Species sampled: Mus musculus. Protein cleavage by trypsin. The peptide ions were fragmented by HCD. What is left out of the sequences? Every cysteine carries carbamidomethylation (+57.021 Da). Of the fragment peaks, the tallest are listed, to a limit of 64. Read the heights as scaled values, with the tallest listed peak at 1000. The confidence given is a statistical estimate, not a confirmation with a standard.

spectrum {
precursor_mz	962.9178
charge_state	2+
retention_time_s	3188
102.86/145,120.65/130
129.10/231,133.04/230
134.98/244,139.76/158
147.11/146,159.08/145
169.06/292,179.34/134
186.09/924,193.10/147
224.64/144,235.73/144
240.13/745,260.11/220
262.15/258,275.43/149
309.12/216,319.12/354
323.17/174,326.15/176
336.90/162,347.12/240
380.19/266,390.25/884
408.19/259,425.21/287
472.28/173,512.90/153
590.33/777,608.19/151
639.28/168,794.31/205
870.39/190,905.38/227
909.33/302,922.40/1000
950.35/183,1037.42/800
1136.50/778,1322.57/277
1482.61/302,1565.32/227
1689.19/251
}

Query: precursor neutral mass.
Mass (neutral) 1923.821 Da, computed as (m/z − 1.00728) × 2.

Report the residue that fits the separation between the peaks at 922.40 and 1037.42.
Spacing 115.02 -> aspartate (D), residue mass 115.03.

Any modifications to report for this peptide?
No.

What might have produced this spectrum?
#1 GQGTVCWVDCGDAESRK | 99%

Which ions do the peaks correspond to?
{"y1": 147.11, "y3": 390.25, "y5": 590.33, "y8": 922.40, "y9": 1037.42, "y10": 1136.50, "y11": 1322.57, "y12": 1482.61, "b2": 186.09, "y1-H2O": 129.10, "y8-NH3": 905.38, "b2-NH3": 169.06, "b4-H2O": 326.15, "b5-H2O": 425.21, "internal GT": 159.08, "internal VC": 260.11, "internal CW-CO": 319.12, "internal CW": 347.12, "imm C(cam)": 133.04}

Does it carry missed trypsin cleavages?
The chain stayed uncut after R16, which makes 1.

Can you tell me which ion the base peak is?
The ion y8 accounts for m/z 922.40: the last 8 residues (CGDAESRK), charge 1+.

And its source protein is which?
Protein disulfide-isomerase A5 (Pdia5, Q921X9), residues 74 to 90.